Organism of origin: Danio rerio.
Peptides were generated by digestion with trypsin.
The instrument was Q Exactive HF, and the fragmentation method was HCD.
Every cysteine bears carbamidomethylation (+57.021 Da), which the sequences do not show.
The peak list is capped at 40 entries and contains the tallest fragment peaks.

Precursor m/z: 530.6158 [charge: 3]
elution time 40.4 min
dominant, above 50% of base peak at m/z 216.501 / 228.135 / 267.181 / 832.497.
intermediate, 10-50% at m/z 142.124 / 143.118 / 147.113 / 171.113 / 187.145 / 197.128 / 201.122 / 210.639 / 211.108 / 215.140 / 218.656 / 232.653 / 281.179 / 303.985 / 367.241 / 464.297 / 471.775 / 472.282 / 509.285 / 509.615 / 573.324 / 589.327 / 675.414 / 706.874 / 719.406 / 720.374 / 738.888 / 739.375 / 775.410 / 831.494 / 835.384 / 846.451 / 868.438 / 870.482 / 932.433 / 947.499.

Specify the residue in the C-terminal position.
Lysine [K].

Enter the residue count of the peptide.
14 residues long.

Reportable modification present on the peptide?
Yep: oxidation on M9.

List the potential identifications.
LPRPPPPDM(ox)PESLK
Estimated probability: 0.99
Other candidates: n/a

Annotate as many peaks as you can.
m/z 147.113: y1
m/z 232.653: b4^2
m/z 281.179: b5^2
m/z 367.241: b3
m/z 464.297: b4
m/z 509.285: p-64^3
m/z 509.615: p-64^3+i
m/z 573.324: y5
m/z 738.888: y13^2
m/z 835.384: y7
m/z 868.438: y8-64
m/z 870.482: b8
m/z 932.433: y8

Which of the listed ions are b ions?
b3, b4, b5 and b8.

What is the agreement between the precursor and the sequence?
Taking 530.6167 as the calculated m/z, the error equals -1.7 ppm.

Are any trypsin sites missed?
No missed cleavages.